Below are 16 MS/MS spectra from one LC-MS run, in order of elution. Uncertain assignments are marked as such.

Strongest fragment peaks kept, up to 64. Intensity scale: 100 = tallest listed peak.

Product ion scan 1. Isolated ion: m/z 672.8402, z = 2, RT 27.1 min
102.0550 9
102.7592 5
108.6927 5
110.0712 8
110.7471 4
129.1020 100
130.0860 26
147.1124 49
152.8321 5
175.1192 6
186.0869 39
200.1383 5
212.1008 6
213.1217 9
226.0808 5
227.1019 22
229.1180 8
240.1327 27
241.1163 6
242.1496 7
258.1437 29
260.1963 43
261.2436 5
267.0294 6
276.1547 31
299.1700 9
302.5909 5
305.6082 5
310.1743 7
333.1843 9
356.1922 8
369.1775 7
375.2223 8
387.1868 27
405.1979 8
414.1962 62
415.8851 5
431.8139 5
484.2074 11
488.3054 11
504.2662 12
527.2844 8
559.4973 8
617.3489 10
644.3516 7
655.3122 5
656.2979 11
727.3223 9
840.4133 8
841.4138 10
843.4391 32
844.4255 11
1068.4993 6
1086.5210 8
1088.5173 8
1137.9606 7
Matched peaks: 147.1124: y1, 276.1547: y2, 405.1979: y3, 504.2662: y4, 617.3489: y5, 843.4391: y7, 1086.5210: y9, 258.1437: b2, 387.1868: b3, 727.3223: b6, 840.4133: b7, 129.1020: y1-H2O, 130.0860: y1-NH3, 240.1327: b2-H2O, 241.1163: b2-NH3, 369.1775: b3-H2O, 484.2074: b4-NH3, 102.0550: immonium E, 841.4138: b7 isotope
Best hit: KEENPEIVEEK isolated at M+1, probability 0.99
Bond coverage: 8 of 10
Protein's organism: Mytilus edulis
Stretches of unproven order: K1-E2, P5-E6

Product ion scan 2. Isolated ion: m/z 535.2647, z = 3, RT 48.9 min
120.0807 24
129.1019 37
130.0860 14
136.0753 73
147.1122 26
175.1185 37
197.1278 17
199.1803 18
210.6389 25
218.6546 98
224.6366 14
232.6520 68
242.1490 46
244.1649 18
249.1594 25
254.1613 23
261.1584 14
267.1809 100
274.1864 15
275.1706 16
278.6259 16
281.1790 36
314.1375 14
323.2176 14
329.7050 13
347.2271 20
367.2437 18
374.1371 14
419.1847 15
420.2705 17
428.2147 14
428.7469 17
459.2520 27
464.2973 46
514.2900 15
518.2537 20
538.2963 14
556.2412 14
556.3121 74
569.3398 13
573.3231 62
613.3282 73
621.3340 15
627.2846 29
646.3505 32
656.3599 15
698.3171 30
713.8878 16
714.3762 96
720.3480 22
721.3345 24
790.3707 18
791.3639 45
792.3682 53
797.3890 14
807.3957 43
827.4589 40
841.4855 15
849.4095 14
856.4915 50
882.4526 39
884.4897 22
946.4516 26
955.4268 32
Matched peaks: 175.1185: y1, 274.1864: y2, 518.2537: y4, 646.3505: y5, 856.4915: y7, 428.7469: y7++
Best hit: C[Carbamidomethyl]PSSTDVPIKDEVR isolated at M+1, probability 0.80

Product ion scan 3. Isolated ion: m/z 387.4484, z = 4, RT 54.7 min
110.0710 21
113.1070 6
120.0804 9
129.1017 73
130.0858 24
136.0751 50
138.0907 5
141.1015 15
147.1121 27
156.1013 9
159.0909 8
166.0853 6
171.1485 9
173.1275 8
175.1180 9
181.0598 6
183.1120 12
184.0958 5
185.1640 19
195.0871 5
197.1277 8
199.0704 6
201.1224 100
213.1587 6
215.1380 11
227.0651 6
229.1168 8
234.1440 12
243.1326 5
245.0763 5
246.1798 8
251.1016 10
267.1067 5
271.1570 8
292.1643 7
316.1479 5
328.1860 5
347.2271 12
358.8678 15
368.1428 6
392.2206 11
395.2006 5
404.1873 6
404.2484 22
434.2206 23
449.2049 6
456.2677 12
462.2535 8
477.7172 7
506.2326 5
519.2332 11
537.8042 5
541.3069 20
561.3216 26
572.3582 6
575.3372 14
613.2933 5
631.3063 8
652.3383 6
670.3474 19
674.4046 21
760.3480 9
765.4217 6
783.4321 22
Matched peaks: 147.1121: y1, 246.1798: y2, 347.2271: y3, 404.2484: y4, 541.3069: y5, 271.1570: y5++, 670.3474: y6, 783.4321: y7, 392.2206: y7++, 456.2677: y8++, 358.8678: y9+++, 229.1168: b2, 129.1017: y1-H2O, 130.0858: y1-NH3, 652.3383: y6-H2O, 765.4217: y7-H2O, 201.1224: a2, 195.0871: internal-HG, 215.1380: internal-LE-CO, 227.0651: internal-ED-H2O, 243.1326: internal-LE, 245.0763: internal-ED, 267.1067: internal-EH, 292.1643: internal-YK, 395.2006: internal-HGTV, 110.0710: immonium H, 136.0751: immonium Y
Best hit: DLEDYKIEHGTVK, probability 0.75

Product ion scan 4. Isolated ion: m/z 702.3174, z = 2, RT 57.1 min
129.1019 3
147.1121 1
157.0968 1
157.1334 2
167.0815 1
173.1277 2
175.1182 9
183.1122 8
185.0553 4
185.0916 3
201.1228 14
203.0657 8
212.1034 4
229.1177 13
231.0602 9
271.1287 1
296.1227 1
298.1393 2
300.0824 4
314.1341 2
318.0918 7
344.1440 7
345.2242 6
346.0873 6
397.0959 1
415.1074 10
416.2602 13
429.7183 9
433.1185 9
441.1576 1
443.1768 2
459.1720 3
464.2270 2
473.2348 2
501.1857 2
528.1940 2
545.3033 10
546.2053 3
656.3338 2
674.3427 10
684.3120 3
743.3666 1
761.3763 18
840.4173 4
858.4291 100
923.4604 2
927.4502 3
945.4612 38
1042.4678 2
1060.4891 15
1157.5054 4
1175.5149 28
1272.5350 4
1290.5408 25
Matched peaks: 175.1182: y1, 345.2242: y3, 416.2602: y4, 545.3033: y5, 674.3427: y6, 858.4291: y8, 429.7183: y8++, 945.4612: y9, 473.2348: y9++, 1060.4891: y10, 1175.5149: y11, 1290.5408: y12, 229.1177: b2, 344.1440: b3, 459.1720: b4, 546.2053: b5, 656.3338: y6-H2O, 840.4173: y8-H2O, 927.4502: y9-H2O, 464.2270: y9-H2O++, 1042.4678: y10-H2O, 1157.5054: y11-H2O, 1272.5350: y12-H2O, 441.1576: b4-H2O, 528.1940: b5-H2O, 201.1228: a2, 157.0968: internal-P[Oxidation]A-CO, 185.0553: internal-DS-H2O, 185.0916: internal-P[Oxidation]A, 203.0657: internal-DS, 231.0602: internal-DD, 296.1227: internal-P[Oxidation]AE-H2O, 300.0824: internal-DDS-H2O, 314.1341: internal-P[Oxidation]AE, 318.0918: internal-DDS, 346.0873: internal-DDD, 433.1185: internal-DDDS, 443.1768: internal-P[Oxidation]AEE
Best hit: IDDDSP[Oxidation]AEEAGLR, probability 0.35

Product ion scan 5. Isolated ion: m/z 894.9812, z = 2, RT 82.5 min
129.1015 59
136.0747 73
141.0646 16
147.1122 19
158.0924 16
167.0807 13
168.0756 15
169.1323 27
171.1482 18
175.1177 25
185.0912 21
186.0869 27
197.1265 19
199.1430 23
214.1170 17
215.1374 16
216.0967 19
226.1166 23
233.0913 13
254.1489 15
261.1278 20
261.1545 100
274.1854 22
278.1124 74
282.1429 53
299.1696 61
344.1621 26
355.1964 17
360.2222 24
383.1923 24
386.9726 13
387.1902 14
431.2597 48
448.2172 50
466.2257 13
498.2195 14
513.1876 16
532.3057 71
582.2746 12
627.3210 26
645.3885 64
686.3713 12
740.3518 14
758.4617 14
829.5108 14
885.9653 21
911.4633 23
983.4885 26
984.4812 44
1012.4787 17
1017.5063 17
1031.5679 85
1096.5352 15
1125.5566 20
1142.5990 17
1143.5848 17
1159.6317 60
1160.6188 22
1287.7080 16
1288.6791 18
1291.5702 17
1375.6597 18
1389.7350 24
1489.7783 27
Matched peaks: 147.1122: y1, 261.1545: y2, 360.2222: y3, 431.2597: y4, 532.3057: y5, 645.3885: y6, 829.5108: y8, 1031.5679: y10, 1159.6317: y11, 1489.7783: y14, 186.0869: b2, 299.1696: b3, 129.1015: y1-H2O, 1142.5990: y11-NH3, 168.0756: b2-H2O, 282.1429: b3-NH3, 383.1923: b4-NH3, 740.3518: b7-NH3, 1125.5566: b11-H2O, 158.0924: a2, 885.9653: p-NH3++, 197.1265: internal-LT-H2O, 214.1170: internal-VN, 215.1374: internal-LT, 216.0967: internal-QS
Best hit: QGLTTQQSDALLTAVNK isolated at M+1, probability 0.99
Bond coverage: 11 of 16
Protein's organism: Mytilus edulis
Stretches of unproven order: Q1-G2, T4-Q6, S8-D9, A10-L11

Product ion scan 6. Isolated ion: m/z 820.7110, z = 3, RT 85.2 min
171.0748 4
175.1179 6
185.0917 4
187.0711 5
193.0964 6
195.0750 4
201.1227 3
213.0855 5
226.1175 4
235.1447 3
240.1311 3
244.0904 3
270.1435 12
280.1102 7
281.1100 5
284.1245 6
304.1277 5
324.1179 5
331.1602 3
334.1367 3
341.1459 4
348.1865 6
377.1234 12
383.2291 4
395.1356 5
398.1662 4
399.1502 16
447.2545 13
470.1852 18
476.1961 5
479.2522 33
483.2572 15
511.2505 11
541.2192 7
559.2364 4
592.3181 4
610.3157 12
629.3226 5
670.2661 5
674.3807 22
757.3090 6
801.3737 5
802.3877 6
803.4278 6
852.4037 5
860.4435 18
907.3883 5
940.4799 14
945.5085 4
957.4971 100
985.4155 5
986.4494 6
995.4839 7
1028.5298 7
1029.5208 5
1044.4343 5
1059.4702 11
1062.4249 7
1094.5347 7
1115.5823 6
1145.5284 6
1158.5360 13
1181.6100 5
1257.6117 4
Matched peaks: 348.1865: y3, 447.2545: y4, 674.3807: y7, 803.4278: y8, 860.4435: y9, 957.4971: y10, 479.2522: y10++, 1028.5298: y11, 559.2364: b6, 331.1602: y3-NH3, 213.0855: b2-H2O, 399.1502: b4-H2O, 470.1852: b5-H2O, 541.2192: b6-H2O, 670.2661: b7-H2O, 1062.4249: b11-H2O, 187.0711: internal-EG, 226.1175: internal-APG, 244.0904: internal-GEG, 284.1245: internal-PGE, 341.1459: internal-PGEG, 398.1662: internal-PGEGG, 511.2505: internal-PGEGGI
Best hit: ETEGAAESTFGYTSAPGEGGIVNSK isolated at M+1, probability 0.90
Bond coverage: 8 of 24
Protein's organism: Mytilus edulis
Stretches of unproven order: E1-A6, E7-S14, G19-I21, N23-K25

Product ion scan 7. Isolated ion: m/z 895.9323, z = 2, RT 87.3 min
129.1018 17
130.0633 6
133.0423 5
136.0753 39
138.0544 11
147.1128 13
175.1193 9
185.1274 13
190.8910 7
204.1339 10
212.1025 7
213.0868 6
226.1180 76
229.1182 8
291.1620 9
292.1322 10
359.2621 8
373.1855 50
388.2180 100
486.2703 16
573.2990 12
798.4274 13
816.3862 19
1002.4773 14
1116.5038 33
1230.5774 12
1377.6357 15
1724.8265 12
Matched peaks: 147.1128: y1, 204.1339: y2, 291.1620: y3, 388.2180: y4, 573.2990: y6, 816.3862: y8, 1116.5038: y10, 129.1018: y1-H2O, 373.1855: internal-PQF, 486.2703: internal-PQFI
Best hit: STPQFINWDQGQPSGK isolated at M+1, probability 0.90; else STPQFIN[Deamidated]WDQGQPSGK, probability 0.05
Bond coverage: 7 of 15
Protein's organism: Mytilus edulis
Stretches of unproven order: S1-I6, N7-W8, D9-Q10, G11-Q12

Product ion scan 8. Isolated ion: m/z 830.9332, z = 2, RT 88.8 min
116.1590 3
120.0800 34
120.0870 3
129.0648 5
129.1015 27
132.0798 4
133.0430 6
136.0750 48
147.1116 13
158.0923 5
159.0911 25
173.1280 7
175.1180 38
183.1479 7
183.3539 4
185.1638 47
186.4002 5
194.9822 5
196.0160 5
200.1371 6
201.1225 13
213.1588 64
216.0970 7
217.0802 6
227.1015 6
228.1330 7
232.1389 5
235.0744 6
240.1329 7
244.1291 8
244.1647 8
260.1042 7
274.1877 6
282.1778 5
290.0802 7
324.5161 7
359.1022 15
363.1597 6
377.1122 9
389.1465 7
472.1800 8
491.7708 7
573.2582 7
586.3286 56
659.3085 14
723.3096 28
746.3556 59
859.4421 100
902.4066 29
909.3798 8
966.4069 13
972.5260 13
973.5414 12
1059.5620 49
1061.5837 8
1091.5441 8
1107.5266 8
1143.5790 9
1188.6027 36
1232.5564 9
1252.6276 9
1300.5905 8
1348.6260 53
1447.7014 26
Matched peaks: 175.1180: y1, 274.1877: y2, 586.3286: y5, 746.3556: y6, 859.4421: y7, 972.5260: y8, 1059.5620: y9, 1188.6027: y10, 1348.6260: y11, 1447.7014: y12, 213.1588: b2, 158.0923: y1-NH3, 185.1638: a2, 173.1280: internal-SI-CO, 200.1371: internal-QV-CO, 201.1225: internal-SI, 216.0970: internal-SQ, 217.0802: internal-ES, 228.1330: internal-QV, 260.1042: internal-VC[Carbamidomethyl], 290.0802: internal-C[Carbamidomethyl]E, 359.1022: internal-C[Carbamidomethyl]ES-H2O, 377.1122: internal-C[Carbamidomethyl]ES, 389.1465: internal-VC[Carbamidomethyl]E, 133.0430: immonium C(cam)
Best hit: LVVC[Carbamidomethyl]ESILC[Carbamidomethyl]PSQVR isolated at M+1, probability 0.99
Bond coverage: 10 of 13
Stretches of unproven order: L1-V2, P10-Q12

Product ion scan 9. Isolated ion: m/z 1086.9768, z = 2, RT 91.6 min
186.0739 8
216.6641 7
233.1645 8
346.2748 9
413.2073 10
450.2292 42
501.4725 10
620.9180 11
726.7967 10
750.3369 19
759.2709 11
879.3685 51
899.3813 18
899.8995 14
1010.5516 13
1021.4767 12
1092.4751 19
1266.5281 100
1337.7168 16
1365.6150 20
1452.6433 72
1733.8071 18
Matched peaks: 450.2292: y4, 750.3369: y7, 879.3685: y8, 1092.4751: y10, 1266.5281: y11, 1365.6150: y12, 1452.6433: y13, 899.3813: y16++, 233.1645: a2
Best hit: IFDPTM[Oxidation]SVC[Propionamide]NVENADSSTR, probability 0.40

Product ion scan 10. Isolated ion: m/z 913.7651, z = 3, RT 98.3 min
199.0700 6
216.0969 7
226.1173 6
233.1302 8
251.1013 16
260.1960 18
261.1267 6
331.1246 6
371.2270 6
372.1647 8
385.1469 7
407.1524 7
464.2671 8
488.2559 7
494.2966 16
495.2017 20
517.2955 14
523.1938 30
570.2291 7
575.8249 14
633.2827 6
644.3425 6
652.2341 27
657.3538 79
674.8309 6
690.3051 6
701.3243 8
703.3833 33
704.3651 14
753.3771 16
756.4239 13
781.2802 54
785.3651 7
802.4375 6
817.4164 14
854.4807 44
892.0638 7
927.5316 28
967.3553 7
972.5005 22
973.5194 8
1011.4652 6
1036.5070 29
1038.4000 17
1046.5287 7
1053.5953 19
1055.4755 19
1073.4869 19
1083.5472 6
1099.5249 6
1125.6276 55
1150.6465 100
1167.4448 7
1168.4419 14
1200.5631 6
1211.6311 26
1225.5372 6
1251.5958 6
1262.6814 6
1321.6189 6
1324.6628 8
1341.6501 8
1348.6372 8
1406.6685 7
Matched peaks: 260.1960: y2, 517.2955: y4, 703.3833: y5, 802.4375: y6, 1036.5070: y8, 1251.5958: y10, 1348.6372: y11, 674.8309: y11++, 701.3243: b6, 1073.4869: b9, 371.2270: y3-NH3, 199.0700: b2-H2O, 385.1469: b3-H2O, 570.2291: b5-H2O, 1055.4755: b9-H2O
Best hit: ESWGQIKEDPYGPSQSM[Oxidation]VWEQIK isolated at M+1, probability 0.90
Bond coverage: 9 of 22
Stretches of unproven order: E1-I6, K7-D9, P10-G12, S14-Q15, S16-M17, E20-Q21, I22-K23

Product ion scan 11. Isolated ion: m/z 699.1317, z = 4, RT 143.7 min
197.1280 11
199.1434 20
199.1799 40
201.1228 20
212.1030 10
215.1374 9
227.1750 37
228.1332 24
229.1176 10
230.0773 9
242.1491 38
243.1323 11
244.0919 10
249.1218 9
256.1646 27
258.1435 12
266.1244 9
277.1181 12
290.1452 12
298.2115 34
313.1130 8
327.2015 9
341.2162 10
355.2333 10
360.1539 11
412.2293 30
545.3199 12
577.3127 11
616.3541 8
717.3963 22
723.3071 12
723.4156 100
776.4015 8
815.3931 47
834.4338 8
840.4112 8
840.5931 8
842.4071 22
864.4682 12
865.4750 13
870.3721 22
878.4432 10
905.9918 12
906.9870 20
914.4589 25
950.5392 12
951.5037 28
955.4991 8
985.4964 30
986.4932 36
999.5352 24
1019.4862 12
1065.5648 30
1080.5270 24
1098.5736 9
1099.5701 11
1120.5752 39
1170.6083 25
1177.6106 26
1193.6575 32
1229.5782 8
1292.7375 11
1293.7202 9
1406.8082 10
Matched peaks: 412.2293: y3, 723.4156: y6, 950.5392: y8, 1065.5648: y9, 1193.6575: y10, 1292.7375: y11, 905.9918: y15++, 1120.5752: y19++, 199.1434: b2, 256.1646: b3, 327.2015: b4, 258.1435: y2-NH3, 228.1332: internal-VGA, 242.1491: internal-GAL, 298.2115: internal-ALI, 341.2162: internal-VGAL, 355.2333: internal-GALI
Best hit: VVGALIDQSVFEELVKDNLPTLHQK isolated at M+1, probability 0.85; else VVGALIDQ[Deamidated]SVFEELVKDNLPTLHQK, probability 0.05
Bond coverage: 11 of 24
Stretches of unproven order: D7-V10, F11-L14, N18-L19, P20-L22, H23-K25

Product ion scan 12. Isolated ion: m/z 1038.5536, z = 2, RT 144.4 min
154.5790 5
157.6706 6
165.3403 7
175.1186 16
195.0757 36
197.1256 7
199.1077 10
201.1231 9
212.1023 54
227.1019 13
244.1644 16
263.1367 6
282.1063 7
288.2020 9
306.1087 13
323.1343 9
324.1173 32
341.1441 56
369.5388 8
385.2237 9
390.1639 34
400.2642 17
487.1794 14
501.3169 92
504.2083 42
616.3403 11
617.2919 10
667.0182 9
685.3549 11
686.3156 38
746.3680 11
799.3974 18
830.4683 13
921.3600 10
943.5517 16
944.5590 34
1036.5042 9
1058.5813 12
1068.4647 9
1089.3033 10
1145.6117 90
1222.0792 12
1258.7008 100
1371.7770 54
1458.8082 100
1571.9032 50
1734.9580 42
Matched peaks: 175.1186: y1, 400.2642: y3, 501.3169: y4, 616.3403: y5, 830.4683: y7, 943.5517: y8, 1058.5813: y9, 1145.6117: y10, 1258.7008: y11, 1371.7770: y12, 1458.8082: y13, 1571.9032: y14, 1734.9580: y15, 212.1023: b2, 341.1441: b3, 504.2083: b4, 617.2919: b5, 195.0757: b2-NH3, 323.1343: b3-H2O, 324.1173: b3-NH3, 487.1794: b4-NH3, 686.3156: b6-H2O, 799.3974: b7-H2O, 199.1077: internal-TP, 201.1231: internal-LS, 227.1019: internal-PE, 390.1639: internal-PEY, 944.5590: y8 isotope
Best hit: NPEYLSLLSDILTDTPKR isolated at M+1, probability 0.99
Bond coverage: 14 of 17
Protein's organism: Mytilus edulis
Stretches of unproven order: N1-P2, L12-T13, P16-K17

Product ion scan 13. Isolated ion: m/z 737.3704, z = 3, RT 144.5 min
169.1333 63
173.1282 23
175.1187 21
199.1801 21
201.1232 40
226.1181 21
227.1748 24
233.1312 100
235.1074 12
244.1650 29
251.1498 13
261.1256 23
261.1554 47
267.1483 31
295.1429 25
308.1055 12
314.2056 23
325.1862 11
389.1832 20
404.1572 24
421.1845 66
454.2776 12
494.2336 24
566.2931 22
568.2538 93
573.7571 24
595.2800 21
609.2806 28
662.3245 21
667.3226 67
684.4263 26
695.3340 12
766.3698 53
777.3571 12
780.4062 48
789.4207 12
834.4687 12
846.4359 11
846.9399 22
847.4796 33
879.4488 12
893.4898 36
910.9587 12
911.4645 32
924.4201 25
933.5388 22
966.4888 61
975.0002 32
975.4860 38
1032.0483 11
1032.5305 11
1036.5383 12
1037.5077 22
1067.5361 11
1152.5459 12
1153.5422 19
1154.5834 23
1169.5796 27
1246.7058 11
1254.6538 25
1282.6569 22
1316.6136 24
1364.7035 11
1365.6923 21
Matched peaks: 261.1554: y2, 421.1845: y3, 568.2538: y4, 667.3226: y5, 780.4062: y6, 893.4898: y7, 846.4359: y14++, 910.9587: y15++, 975.0002: y16++, 261.1256: b2, 389.1832: b3, 573.7571: b9++, 609.2806: b10++, 1316.6136: b11, 404.1572: y3-NH3, 966.4888: y16-NH3++, 325.1862: b3-CH4SO, 1153.5422: b10-CH4SO, 1365.6923: b12-CH4SO, 233.1312: a2, 199.1801: internal-LL-CO, 227.1748: internal-LL, 308.1055: internal-FC[Carbamidomethyl], 846.9399: y14++ isotope, 911.4645: y15++ isotope
Best hit: M[Oxidation]LQEDELRDAVLLVFC[Carbamidomethyl]NK isolated at M+1, probability 0.99
Bond coverage: 11 of 17
Protein's organism: Mytilus edulis
Stretches of unproven order: M1-L2, D5-D9, N17-K18

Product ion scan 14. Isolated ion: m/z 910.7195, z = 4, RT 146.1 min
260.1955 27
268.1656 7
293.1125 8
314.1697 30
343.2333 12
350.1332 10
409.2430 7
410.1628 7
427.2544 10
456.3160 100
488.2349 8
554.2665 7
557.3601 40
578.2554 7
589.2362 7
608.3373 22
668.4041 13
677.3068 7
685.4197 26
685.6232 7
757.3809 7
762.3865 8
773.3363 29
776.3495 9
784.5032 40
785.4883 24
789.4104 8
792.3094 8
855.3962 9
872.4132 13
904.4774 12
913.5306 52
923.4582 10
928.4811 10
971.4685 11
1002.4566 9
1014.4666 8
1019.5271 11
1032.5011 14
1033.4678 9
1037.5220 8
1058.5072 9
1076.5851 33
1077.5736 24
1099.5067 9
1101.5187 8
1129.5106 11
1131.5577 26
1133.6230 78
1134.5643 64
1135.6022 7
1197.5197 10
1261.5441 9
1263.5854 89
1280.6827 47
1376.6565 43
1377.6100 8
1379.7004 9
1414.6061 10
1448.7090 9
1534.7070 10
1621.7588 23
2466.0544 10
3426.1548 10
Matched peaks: 260.1955: y2, 456.3160: y4, 557.3601: y5, 685.4197: y6, 913.5306: y8, 1076.5851: y9, 1133.6230: y10, 1280.6827: y11, 314.1697: b3, 427.2544: b4, 789.4104: b7, 1032.5011: b9, 1131.5577: b10, 668.4041: y6-NH3, 409.2430: b4-H2O, 608.3373: b6-H2O, 293.1125: internal-YE, 350.1332: internal-GYE
Best hit: EALLQAYNEVVSDKNNVDWAVFGYEVQTPVLK isolated at M+1, probability 0.80

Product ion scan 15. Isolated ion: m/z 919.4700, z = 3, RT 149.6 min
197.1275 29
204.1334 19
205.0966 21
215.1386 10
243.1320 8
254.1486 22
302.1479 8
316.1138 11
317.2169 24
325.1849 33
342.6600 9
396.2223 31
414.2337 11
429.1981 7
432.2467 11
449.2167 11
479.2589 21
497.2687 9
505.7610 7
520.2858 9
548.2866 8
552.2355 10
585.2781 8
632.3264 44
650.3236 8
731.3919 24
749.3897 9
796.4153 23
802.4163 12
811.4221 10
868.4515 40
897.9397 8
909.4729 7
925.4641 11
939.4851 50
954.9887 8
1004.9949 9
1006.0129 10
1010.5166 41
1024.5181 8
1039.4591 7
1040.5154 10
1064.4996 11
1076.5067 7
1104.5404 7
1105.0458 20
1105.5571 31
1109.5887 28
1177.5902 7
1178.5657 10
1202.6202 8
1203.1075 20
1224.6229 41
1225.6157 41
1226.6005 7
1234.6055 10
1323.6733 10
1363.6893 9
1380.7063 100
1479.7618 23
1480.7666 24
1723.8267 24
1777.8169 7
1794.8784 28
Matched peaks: 204.1334: y2, 317.2169: y3, 432.2467: y4, 632.3264: y6, 731.3919: y7, 868.4515: y8, 939.4851: y9, 1010.5166: y10, 505.7610: y10++, 1109.5887: y11, 1224.6229: y12, 1323.6733: y13, 1380.7063: y14, 1479.7618: y15, 1723.8267: y17, 1794.8784: y18, 897.9397: y18++, 1004.9949: y20++, 1040.5154: y21++, 1104.5404: y23++, 1202.6202: y25++, 205.0966: b2, 449.2167: b4, 548.2866: b5, 414.2337: y4-H2O, 1363.6893: y14-NH3, 796.4153: y16-NH3++, 520.2858: a5, 197.1275: internal-PV, 215.1386: internal-TL, 254.1486: internal-PVG, 302.1479: internal-GFP, 316.1138: internal-ADE, 325.1849: internal-PVGA, 396.2223: internal-PVGAA, 429.1981: internal-LADE, 497.2687: internal-PVGAAT, 1105.0458: y23++ isotope, 1105.5571: y23++ 2nd isotope, 1225.6157: y12 isotope, 1480.7666: y15 isotope
Best hit: FGFPVGAATLADEVGVDVAAHVAEDLGK isolated at M+1, probability 0.99
Bond coverage: 21 of 27
Protein's organism: Mytilus edulis
Stretches of unproven order: F1-G2, G6-A7, T9-L10, D12-E13, A23-E24, G27-K28

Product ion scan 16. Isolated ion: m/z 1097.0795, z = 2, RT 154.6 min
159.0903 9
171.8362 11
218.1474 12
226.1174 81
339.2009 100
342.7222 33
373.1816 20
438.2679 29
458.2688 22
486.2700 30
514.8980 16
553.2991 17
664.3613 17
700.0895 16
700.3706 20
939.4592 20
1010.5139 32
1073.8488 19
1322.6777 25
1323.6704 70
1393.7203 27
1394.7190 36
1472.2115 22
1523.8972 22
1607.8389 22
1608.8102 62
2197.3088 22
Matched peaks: 218.1474: y2, 664.3613: y6, 939.4592: y9, 1010.5139: y10, 1322.6777: y13, 1393.7203: y14, 1607.8389: y16, 373.1816: b3, 486.2700: b4, 700.3706: b6, 553.2991: y11-H2O++, 1323.6704: b13-NH3, 339.2009: internal-PQL, 438.2679: internal-PQLV, 1394.7190: y14 isotope
Best hit: FPQLVDVAAQIASGMGFLEAK isolated at M+1, probability 0.98
Bond coverage: 10 of 20
Protein's organism: Mytilus edulis
Stretches of unproven order: F1-Q3, A9-I11, S13-M15, G16-E19, A20-K21

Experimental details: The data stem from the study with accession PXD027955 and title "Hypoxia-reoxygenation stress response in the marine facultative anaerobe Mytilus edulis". The sample was taken from Mytilus edulis. Proteolysis: trypsin. Run on Q Exactive.